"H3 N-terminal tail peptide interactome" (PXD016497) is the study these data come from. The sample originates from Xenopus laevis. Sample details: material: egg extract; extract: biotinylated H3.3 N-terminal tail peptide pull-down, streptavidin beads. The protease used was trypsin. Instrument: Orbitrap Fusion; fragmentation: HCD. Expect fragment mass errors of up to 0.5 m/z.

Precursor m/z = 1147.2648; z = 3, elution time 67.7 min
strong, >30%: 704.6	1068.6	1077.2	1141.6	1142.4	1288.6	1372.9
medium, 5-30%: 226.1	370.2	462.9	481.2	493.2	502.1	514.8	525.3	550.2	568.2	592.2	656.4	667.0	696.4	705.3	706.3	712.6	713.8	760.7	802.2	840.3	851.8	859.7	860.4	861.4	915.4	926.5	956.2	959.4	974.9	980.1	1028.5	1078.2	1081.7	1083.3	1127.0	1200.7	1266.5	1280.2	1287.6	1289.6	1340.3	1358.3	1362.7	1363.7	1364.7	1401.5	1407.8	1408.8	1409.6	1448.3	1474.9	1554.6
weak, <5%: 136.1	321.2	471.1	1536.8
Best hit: [Gln->pyro-Glu]-QSGPQSQPAPLNVPPPAAPVLGTVNDENRRPPR 0.90
Calculated mass: 3438.7756 Da; Precursor error: -0.9 ppm; Bond coverage: 10 of 32; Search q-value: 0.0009; Residues the ladder does not order: Q1-Q5, P8-A9, P10-N12, P16-D26, E27-R29, R30-R33
Fragment annotation: y4 (525.3), y7^2 (462.9), y18^2 (980.1), y19^2 (1028.5), y20^2 (1077.2), y21^2 (1127.0), y24^2 (1288.6), y24^3 (859.7), y26^2 (1372.9), b5 (481.2), b6 (568.2), b7 (696.4), b13 (1287.6), y26-H2O^2 (1363.7), b6-H2O (550.2), precursor-H2O^3 (1141.6)